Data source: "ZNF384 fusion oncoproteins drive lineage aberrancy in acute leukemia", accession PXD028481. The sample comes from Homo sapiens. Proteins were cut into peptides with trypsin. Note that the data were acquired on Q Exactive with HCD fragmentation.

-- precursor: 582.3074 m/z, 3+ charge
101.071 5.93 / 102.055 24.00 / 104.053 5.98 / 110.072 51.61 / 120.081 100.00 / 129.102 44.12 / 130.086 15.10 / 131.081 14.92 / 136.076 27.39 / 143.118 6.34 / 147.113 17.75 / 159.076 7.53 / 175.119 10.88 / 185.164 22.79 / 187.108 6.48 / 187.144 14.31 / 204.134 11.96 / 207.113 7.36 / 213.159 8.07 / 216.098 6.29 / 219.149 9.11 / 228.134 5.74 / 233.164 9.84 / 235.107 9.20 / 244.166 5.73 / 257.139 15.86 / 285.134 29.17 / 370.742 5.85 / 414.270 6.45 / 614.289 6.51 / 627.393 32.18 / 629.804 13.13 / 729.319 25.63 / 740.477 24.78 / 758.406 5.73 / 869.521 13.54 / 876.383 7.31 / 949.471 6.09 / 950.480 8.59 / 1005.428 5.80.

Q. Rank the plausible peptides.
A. HFTIDDFEIGRPLGK, confident

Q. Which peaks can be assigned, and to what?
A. immonium E 102.055, immonium H 110.072, immonium F 120.081, y1-H2O 129.102, y1-NH3 130.086, y1 147.113, y2-NH3 187.108, y2 204.134, a2 257.139, b2 285.134, y7++ 370.742, y4 414.270, b5 614.289, y6 627.393, b6 729.319, y7 740.477, y8 869.521, b7 876.383, b8 1005.428

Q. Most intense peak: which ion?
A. That's immonium F at m/z 120.081, in other words the immonium ion of phenylalanine.